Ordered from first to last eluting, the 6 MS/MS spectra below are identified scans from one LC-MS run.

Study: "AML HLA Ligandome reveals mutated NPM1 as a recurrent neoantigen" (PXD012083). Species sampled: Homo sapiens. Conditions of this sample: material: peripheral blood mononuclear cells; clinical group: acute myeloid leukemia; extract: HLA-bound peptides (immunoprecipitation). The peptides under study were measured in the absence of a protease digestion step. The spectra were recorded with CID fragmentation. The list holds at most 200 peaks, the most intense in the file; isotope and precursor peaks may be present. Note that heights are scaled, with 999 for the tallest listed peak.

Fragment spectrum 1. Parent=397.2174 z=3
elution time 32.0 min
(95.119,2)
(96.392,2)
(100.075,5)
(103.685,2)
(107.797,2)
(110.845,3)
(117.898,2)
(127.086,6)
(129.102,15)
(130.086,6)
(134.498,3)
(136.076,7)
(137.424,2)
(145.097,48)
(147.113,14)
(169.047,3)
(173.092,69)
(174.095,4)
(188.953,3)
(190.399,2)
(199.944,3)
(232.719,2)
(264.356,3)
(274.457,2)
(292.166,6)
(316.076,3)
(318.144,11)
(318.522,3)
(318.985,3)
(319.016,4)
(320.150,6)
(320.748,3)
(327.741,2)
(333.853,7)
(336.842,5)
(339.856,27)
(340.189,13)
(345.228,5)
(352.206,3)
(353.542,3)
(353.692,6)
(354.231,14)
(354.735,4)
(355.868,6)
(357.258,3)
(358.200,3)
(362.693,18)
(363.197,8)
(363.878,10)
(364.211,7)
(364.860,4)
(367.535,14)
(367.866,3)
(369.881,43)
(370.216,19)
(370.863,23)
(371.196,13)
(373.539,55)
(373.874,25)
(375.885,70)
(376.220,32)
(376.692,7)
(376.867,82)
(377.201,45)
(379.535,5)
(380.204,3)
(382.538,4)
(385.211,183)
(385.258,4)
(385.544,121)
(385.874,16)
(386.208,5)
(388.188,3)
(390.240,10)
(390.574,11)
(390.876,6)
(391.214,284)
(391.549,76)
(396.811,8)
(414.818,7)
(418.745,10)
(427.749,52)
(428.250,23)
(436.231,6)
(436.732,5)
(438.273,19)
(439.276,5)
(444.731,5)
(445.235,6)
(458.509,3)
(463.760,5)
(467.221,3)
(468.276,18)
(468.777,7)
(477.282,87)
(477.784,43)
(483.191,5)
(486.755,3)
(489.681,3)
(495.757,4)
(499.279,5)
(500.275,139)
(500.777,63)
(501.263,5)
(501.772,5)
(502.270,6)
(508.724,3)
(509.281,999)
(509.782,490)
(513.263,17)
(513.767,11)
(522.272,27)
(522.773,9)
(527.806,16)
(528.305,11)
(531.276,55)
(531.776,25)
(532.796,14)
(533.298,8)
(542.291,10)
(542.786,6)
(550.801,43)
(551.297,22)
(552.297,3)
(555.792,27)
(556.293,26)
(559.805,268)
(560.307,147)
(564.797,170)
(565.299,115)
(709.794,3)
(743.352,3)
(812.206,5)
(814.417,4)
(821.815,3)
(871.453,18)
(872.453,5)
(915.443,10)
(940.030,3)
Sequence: ATYM(ox)RIYKK (confidence 99%)
Theoretical neutral mass: 1188.6325 Da
Cleavages seen: 8 of 8
Fragment annotation:
y1-H2O: 129.102
y1-NH3: 130.086
Y immonium: 136.076
a2: 145.097
y1: 147.113
b2: 173.092
b2+i: 174.095
internal YK: 292.166
b3-H2O: 318.144
b5²⁺: 320.150
y7³⁺: 339.856
y7³⁺+i: 340.189
y5²⁺: 354.231
y5²⁺+i: 354.735
y8³⁺: 373.539
y8³⁺+i: 373.874
precursor-CH4SO³⁺: 375.885
precursor-CH4SO³⁺+i: 376.220
b6²⁺: 376.692
precursor-H2O³⁺: 391.214
precursor-H2O³⁺+i: 391.549
y6²⁺: 427.749
y6²⁺+i: 428.250
y3: 438.273
y3+i: 439.276
y7-CH4SO²⁺: 477.282
y7-CH4SO²⁺+i: 477.784
b4: 483.191
y7²⁺: 509.281
y7²⁺+i: 509.782
b8-H2O²⁺: 513.263
b8-H2O²⁺+i: 513.767
b8²⁺: 522.272
b8²⁺+i: 522.773
y8-CH4SO²⁺: 527.806
y8-CH4SO²⁺+i: 528.305
y8-H2O²⁺: 550.801
y8-H2O²⁺+i: 551.297
y8²⁺: 559.805
y8²⁺+i: 560.307
b7: 915.443

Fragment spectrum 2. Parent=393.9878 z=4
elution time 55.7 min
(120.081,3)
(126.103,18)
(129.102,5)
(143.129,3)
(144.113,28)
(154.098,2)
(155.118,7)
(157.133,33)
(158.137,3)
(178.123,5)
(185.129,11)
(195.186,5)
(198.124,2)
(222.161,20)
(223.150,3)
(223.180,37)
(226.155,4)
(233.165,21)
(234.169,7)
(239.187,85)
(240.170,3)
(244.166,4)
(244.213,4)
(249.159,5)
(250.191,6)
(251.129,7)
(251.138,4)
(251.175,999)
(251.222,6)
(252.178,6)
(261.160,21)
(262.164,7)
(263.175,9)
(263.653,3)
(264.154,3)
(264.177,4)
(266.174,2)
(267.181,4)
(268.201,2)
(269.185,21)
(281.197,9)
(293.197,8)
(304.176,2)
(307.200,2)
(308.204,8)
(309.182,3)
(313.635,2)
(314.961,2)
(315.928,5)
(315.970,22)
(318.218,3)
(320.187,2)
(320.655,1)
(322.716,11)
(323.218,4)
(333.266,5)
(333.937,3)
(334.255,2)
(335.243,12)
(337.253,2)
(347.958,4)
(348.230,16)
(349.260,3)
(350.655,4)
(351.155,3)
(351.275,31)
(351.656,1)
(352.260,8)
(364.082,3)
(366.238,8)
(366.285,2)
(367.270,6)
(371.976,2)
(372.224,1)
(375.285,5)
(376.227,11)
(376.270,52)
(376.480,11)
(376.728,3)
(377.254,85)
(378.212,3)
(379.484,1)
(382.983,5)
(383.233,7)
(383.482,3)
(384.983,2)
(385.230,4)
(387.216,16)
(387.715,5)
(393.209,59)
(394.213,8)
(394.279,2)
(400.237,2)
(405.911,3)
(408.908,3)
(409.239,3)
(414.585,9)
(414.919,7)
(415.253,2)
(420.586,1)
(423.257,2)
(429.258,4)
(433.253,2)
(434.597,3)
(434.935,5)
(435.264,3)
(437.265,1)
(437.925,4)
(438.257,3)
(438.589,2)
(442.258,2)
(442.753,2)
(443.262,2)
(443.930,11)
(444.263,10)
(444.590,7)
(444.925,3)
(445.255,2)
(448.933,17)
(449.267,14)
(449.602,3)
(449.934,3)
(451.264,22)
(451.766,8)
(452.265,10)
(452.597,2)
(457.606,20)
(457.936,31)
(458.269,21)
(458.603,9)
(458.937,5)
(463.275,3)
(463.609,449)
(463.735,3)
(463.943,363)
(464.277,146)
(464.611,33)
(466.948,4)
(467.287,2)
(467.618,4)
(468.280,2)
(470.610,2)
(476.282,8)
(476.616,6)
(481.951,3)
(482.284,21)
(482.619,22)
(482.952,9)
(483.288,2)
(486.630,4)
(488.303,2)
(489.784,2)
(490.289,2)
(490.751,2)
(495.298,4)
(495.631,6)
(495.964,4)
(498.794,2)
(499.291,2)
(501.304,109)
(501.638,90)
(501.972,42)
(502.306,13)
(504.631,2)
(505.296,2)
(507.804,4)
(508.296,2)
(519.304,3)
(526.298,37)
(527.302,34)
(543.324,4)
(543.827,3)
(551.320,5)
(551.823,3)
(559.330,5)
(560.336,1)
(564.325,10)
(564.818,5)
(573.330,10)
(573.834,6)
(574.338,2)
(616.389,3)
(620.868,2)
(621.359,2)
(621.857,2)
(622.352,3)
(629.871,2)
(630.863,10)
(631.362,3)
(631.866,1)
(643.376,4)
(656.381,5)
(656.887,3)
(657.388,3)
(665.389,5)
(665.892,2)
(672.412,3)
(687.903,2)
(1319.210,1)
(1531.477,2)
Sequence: ALFRALKTRGNTPK (confidence 90%)
Theoretical neutral mass: 1571.9260 Da
Cleavages seen: 9 of 13
Fragment annotation:
F immonium: 120.081
y1-H2O: 129.102
a2: 157.133
a2+i: 158.137
b2: 185.129
y2-H2O: 226.155
y2: 244.166
y12⁴⁺: 347.958
y13⁴⁺: 376.227
y13⁴⁺+i: 376.480
y13⁴⁺+2i: 376.728
y7-H2O²⁺: 378.212
y7²⁺: 387.216
y7²⁺+i: 387.715
y11³⁺: 414.585
y11³⁺+i: 414.919
y11³⁺+2i: 415.253
y8-H2O²⁺: 442.258
y8-NH3²⁺: 442.753
b12³⁺: 443.930
b12³⁺+i: 444.263
y8²⁺: 451.264
y8²⁺+i: 451.766
y12³⁺: 463.609
y12³⁺+i: 463.943
y12³⁺+2i: 464.277
y12³⁺+3i: 464.611
b13³⁺: 476.282
b13³⁺+i: 476.616
b4: 488.303
y9-NH3²⁺: 499.291
y13³⁺: 501.304
y13³⁺+i: 501.638
y13³⁺+2i: 501.972
y13³⁺+3i: 502.306
y9²⁺: 507.804
y10²⁺: 543.324
y10²⁺+i: 543.827
b5: 559.330
b5+i: 560.336
b12-H2O²⁺: 656.381
b12-H2O²⁺+i: 656.887
b12-H2O²⁺+2i: 657.388
b12²⁺: 665.389
b12²⁺+i: 665.892

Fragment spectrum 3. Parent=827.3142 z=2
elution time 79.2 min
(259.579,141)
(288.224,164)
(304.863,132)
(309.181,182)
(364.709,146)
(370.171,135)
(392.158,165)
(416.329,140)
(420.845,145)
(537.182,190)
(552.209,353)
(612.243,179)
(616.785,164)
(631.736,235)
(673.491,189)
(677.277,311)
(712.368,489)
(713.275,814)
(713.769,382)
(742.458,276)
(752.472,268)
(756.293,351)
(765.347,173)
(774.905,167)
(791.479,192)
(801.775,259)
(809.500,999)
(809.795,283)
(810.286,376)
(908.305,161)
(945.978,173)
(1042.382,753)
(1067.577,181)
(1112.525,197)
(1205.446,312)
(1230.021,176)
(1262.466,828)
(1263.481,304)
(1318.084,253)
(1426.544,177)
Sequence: NNYGYGNDGFDDRM(ox) (confidence 90%)
Theoretical neutral mass: 1652.6161 Da
Cleavages seen: 6 of 13
Fragment annotation:
b3: 392.158
y4: 552.209
b5: 612.243
y11²⁺: 631.736
y12²⁺: 713.275
y6: 756.293
y9: 1042.382
y10: 1205.446
y11: 1262.466

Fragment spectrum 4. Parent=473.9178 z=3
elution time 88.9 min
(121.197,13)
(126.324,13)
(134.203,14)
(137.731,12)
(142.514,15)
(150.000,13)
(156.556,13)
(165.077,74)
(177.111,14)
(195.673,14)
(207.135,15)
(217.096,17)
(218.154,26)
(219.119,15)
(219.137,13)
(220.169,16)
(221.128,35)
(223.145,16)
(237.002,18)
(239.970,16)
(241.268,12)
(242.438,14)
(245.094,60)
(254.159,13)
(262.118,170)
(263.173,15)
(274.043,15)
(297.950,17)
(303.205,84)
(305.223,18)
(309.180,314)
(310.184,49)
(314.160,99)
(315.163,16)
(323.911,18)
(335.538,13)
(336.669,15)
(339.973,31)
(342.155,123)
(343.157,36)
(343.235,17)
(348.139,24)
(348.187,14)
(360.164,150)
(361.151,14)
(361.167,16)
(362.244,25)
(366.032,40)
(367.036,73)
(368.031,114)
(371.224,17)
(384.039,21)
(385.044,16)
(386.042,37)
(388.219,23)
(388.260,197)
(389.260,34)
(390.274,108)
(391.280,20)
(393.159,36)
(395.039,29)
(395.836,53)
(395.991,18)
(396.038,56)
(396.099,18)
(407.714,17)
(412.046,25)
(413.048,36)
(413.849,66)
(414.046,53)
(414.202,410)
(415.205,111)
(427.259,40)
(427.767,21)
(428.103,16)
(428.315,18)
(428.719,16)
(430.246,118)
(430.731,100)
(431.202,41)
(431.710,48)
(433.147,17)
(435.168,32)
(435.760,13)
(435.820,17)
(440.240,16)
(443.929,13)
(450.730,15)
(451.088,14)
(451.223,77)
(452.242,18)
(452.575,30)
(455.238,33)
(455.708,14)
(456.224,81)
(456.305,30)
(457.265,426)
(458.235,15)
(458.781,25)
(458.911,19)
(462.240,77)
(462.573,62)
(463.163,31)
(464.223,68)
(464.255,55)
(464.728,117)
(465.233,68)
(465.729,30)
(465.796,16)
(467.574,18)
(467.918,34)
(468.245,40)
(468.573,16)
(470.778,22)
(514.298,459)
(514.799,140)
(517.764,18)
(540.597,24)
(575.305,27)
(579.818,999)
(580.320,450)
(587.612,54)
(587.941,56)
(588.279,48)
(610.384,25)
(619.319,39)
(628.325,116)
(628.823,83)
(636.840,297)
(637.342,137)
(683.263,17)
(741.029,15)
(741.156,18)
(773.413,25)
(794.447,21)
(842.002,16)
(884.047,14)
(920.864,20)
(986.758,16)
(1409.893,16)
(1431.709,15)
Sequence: FNMSSSRGPLPVK (confidence 99%)
Theoretical neutral mass: 1418.7340 Da
Cleavages seen: 5 of 12
Fragment annotation:
b2-NH3: 245.094
b2: 262.118
y3: 343.235
b3: 393.159
b4-NH3: 463.163
precursor-H2O³⁺: 467.918
precursor-NH3³⁺: 468.245
y9²⁺: 470.778
y10²⁺: 514.298
y10²⁺+i: 514.799
y11²⁺: 579.818
y11²⁺+i: 580.320
y12²⁺: 636.840
y12²⁺+i: 637.342

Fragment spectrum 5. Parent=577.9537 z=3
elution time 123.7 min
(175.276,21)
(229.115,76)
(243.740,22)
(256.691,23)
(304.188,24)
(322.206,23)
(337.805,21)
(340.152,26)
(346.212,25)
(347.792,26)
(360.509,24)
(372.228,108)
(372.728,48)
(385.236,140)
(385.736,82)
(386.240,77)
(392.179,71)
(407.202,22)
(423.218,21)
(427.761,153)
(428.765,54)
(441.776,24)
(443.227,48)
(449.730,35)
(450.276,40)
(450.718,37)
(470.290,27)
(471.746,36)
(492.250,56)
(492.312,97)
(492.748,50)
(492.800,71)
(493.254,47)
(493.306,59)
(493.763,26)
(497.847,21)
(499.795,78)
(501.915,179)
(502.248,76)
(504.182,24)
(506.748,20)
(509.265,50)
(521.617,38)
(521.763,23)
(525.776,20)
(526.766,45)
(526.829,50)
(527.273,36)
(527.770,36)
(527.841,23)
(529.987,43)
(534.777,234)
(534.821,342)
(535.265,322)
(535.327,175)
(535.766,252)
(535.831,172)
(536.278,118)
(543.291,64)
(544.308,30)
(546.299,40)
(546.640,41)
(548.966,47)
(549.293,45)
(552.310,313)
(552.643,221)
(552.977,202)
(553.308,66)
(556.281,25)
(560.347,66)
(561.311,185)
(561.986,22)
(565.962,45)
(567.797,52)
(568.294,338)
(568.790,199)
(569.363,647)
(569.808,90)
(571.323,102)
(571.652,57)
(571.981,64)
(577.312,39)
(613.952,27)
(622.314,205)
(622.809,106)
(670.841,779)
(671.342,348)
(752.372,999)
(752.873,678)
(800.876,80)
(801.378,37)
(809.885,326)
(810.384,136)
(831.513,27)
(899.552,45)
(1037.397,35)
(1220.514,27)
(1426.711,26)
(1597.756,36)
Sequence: IDYPPEFHQRPGYL (confidence 90%)
Theoretical neutral mass: 1730.8417 Da
Cleavages seen: 6 of 13
Fragment annotation:
b2: 229.115
b3: 392.179
y12³⁺: 501.915
y12³⁺+i: 502.248
y8²⁺: 509.265
y10²⁺: 622.314
y11²⁺: 670.841
y11²⁺+i: 671.342
y12²⁺: 752.372
y12²⁺+i: 752.873
b13²⁺: 800.876
b13²⁺+i: 801.378
y13²⁺: 809.885
y13²⁺+i: 810.384

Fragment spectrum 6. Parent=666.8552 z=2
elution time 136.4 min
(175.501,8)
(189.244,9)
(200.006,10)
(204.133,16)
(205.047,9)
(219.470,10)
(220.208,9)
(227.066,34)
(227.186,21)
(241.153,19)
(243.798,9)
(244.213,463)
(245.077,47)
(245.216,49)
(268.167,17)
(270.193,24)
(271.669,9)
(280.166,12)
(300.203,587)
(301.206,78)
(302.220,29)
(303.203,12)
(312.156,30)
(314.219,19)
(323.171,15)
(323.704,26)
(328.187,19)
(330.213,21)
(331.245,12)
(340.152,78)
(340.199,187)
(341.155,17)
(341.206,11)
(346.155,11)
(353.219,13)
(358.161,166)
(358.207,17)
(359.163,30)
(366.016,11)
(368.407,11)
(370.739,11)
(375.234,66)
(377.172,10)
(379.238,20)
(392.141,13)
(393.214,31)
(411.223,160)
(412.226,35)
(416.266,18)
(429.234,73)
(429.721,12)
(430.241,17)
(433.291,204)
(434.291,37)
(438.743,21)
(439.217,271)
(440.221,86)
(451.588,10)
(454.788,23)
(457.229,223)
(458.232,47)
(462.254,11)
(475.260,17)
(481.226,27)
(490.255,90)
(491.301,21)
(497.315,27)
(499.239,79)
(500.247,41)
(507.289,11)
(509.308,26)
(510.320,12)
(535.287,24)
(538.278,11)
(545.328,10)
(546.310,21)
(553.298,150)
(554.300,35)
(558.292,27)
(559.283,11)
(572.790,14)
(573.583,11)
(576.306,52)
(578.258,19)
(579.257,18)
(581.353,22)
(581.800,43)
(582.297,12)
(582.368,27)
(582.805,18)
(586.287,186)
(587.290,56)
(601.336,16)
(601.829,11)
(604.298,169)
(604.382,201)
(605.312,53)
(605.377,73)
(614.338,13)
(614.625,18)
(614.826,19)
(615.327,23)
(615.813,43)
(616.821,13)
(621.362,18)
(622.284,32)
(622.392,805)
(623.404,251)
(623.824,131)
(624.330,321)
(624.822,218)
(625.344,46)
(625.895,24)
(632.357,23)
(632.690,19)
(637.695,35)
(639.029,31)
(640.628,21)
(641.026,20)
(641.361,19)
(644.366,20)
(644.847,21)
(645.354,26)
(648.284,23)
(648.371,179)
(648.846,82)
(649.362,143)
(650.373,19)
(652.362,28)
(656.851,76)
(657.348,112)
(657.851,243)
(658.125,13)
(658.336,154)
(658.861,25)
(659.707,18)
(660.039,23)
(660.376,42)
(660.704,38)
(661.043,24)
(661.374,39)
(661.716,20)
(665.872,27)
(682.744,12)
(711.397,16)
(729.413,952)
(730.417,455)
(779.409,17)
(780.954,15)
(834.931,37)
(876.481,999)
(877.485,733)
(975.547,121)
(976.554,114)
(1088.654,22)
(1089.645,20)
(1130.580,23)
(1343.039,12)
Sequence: EDLVFPSEIVGK (confidence 99%)
Theoretical neutral mass: 1331.6973 Da
Cleavages seen: 8 of 11
Fragment annotation:
y2: 204.133
b2-H2O: 227.066
b2: 245.077
y3: 303.203
internal DLV: 328.187
b3-H2O: 340.152
b3-H2O+i: 341.155
b3: 358.161
b3+i: 359.163
a4: 429.234
a4+i: 430.241
y8²⁺: 438.743
b4-H2O: 439.217
b4-H2O+i: 440.221
b4: 457.229
b4+i: 458.232
y5: 545.328
a5: 576.306
b5-H2O: 586.287
b5-H2O+i: 587.290
b5: 604.298
y6-NH3: 615.327
y6: 632.357
precursor-H2O²⁺: 657.851
precursor-NH3²⁺: 658.336
y7-H2O: 711.397
y7: 729.413
y7+i: 730.417
y8: 876.481
y8+i: 877.485
y9: 975.547
y9+i: 976.554